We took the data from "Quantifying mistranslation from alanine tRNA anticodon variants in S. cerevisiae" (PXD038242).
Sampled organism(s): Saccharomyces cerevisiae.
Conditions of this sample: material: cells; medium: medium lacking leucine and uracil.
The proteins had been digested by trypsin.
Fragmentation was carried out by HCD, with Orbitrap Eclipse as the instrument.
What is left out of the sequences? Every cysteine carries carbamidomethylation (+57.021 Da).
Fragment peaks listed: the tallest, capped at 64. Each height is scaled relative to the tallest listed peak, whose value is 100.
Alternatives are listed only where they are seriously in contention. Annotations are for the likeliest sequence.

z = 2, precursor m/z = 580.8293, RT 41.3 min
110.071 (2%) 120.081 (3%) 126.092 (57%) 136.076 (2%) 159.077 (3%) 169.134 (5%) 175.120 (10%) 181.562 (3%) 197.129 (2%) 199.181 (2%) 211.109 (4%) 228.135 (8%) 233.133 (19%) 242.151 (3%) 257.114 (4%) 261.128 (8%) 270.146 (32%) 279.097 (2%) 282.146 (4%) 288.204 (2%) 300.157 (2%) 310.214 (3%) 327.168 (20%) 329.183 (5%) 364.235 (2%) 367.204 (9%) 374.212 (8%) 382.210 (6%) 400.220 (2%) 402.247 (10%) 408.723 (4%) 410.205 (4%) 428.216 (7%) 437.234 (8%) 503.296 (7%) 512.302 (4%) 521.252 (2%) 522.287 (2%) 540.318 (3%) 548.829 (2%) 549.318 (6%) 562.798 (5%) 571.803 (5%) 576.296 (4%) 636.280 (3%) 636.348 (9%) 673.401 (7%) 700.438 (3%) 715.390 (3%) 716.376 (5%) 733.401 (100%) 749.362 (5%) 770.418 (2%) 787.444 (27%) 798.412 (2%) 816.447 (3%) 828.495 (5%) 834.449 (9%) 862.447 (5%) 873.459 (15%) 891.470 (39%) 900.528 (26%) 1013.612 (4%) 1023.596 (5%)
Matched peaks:
- 175.120: y1 +R
- 288.204: y2 +L
- 402.247: y3 +N
- 503.296: y4 +T
- 673.401: y5 +K(ac)
- 787.444: y6 +N
- 900.528: y7 +L
- 1013.612: y8 +L
- 261.128: b2 +M(ox)L
- 374.212: b3 +L
- 873.459: b7
- 437.234: b7^2
- 770.418: y6-NH3
- 197.129: b2-CH4SO
- 310.214: b3-CH4SO
- 233.133: a2
- 548.829: precursor-CH4SO^2
- 329.183: internal TNL
- 126.092: imm. K(ac)-NH3
Top candidate: M(ox)LLNK(ac)TNLR (confidence 99%)
Mods: oxidation on M1 and acetylation on K5; Chemical formula: C49H89N15O15S; Theoretical neutral mass: 1159.6383 Da; Precursor error: +4.9 ppm; Bonds covered: 8 of 8; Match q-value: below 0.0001; Protein match: [NU+] prion formation protein 1 (NEW1, Q08972); Precursor neutral mass: 1159.644 Da